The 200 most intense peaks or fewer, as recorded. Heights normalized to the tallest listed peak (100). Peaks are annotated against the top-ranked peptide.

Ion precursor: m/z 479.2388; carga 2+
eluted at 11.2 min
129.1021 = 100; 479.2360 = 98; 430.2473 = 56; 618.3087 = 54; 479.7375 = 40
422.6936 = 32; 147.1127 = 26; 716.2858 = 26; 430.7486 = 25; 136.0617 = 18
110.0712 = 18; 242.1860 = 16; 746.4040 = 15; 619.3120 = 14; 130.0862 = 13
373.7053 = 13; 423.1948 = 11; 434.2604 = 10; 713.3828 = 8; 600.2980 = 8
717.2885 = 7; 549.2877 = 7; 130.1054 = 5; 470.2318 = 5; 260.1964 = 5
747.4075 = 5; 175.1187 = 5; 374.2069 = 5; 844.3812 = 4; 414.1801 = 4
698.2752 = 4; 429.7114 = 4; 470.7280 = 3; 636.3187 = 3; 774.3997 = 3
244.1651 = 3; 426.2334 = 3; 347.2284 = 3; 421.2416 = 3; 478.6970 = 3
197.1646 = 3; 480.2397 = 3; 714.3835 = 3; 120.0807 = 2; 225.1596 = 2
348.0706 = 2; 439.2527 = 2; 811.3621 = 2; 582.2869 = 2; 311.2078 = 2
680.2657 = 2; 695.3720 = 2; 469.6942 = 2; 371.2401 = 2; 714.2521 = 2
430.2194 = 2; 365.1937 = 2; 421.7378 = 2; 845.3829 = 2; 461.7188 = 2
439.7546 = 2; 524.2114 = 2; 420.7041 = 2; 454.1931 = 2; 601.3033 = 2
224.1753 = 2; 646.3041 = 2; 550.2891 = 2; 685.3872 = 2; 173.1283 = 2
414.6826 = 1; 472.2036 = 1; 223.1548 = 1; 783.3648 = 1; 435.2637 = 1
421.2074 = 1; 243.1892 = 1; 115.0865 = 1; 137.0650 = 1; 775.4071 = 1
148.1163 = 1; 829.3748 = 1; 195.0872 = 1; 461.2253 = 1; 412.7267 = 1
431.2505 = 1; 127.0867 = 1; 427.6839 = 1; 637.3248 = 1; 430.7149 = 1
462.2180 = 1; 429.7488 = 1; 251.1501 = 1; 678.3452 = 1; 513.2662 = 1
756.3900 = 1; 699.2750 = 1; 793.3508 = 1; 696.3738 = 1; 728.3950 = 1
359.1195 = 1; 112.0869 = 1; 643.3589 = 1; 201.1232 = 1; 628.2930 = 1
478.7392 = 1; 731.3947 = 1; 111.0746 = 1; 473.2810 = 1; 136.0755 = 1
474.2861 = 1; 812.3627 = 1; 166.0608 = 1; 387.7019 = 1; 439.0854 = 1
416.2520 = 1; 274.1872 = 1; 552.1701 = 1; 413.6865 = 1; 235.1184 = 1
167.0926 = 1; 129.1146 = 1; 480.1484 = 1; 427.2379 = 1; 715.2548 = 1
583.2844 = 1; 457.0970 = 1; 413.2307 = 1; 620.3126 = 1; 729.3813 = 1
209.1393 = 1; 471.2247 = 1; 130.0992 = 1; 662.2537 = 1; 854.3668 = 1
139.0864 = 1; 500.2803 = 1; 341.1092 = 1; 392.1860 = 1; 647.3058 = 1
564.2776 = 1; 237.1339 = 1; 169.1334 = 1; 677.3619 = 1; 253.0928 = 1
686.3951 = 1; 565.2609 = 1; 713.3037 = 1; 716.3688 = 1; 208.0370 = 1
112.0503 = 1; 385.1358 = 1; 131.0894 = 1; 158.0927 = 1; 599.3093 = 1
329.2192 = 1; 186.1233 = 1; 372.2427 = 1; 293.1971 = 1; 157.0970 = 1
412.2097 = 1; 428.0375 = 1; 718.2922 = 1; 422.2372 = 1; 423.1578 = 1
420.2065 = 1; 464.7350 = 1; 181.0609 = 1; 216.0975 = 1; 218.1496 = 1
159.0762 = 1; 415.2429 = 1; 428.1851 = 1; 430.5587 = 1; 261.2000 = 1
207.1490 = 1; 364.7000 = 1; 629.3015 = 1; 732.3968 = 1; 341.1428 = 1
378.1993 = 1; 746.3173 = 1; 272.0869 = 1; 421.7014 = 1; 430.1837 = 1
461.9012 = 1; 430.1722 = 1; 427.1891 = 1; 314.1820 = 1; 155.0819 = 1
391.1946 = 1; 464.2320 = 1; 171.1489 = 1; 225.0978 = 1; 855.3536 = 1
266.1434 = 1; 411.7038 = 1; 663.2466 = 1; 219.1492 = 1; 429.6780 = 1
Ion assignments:
- 147.1127: y(1)
- 260.1964: y(2)
- 347.2284: y(3)
- 434.2604: y(4)
- 549.2877: y(5)
- 716.2858: y(6)
- 844.3812: y(7)
- 422.6936: y(7)²⁺
- 242.1860: b(2)
- 524.2114: b(4)
- 698.2752: b(6)
- 811.3621: b(7)
- 129.1021: y(1)-H2O
- 130.0862: y(1)-NH3
- 329.2192: y(3)-H2O
- 416.2520: y(4)-H2O
- 266.1434: y(5)-H2O²⁺
- 618.3087: y(6)-H3PO4
- 746.4040: y(7)-H3PO4
- 373.7053: y(7)-H3PO4²⁺
- 413.6865: y(7)-H2O²⁺
- 414.1801: y(7)-NH3²⁺
- 224.1753: b(2)-H2O
- 225.1596: b(2)-NH3
- 311.2078: b(3)-H3PO4
- 426.2334: b(4)-H3PO4
- 513.2662: b(5)-H3PO4
- 600.2980: b(6)-H3PO4
- 680.2657: b(6)-H2O
- 713.3828: b(7)-H3PO4
- 793.3508: b(7)-H2O
- 783.3648: a(7)
- 430.2473: precursor-H3PO4²⁺
- 470.2318: precursor-H2O²⁺
- 479.2360: precursor²⁺
- 173.1283: int. SL-CO
- 201.1232: int. SL
- 457.0970: int. S(+79.97)DSS
- 131.0894: y(1)-NH3+i
- 148.1163: y(1)+i
- 243.1892: b(2)+i
- 261.2000: y(2)+i
- 374.2069: y(7)-H3PO4²⁺+i
- 414.6826: y(7)-NH3²⁺+i
- 423.1948: y(7)²⁺+i
- 427.2379: b(4)-H3PO4+i
- 430.7486: precursor-H3PO4²⁺+i
- 431.2505: precursor-H3PO4²⁺+2i
- 435.2637: y(4)+i
- 479.7375: precursor²⁺+i
- 480.2397: precursor²⁺+2i
- 550.2891: y(5)+i
- 601.3033: b(6)-H3PO4+i
- 619.3120: y(6)-H3PO4+i
- 620.3126: y(6)-H3PO4+2i
- 699.2750: b(6)+i
- 714.3835: b(7)-H3PO4+i
- 717.2885: y(6)+i
- 718.2922: y(6)+2i
- 747.4075: y(7)-H3PO4+i
- 812.3627: b(7)+i
- 845.3829: y(7)+i
Match: LKS(+79.97)DSSLK, near certain
Modified residues: phosphorylation on S3
Elemental formula: C37H69N10O17P
Calculated mass: 956.4580 Da
Matched intensity: 79%
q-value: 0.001
Taxon: Pseudomonas aeruginosa

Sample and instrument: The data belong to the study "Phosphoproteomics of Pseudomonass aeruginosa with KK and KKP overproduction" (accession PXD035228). Sample organism: Pseudomonas aeruginosa PAO1. Recorded for this sample: strain: PAO1; genotype: overexpression of pfkA-pfkB-pfpC (KKP) from pHERD20T; treatment: L-arabinose induction; medium: LB with ampicillin. The sample was digested using trypsin. Acquired on Q Exactive HF with HCD.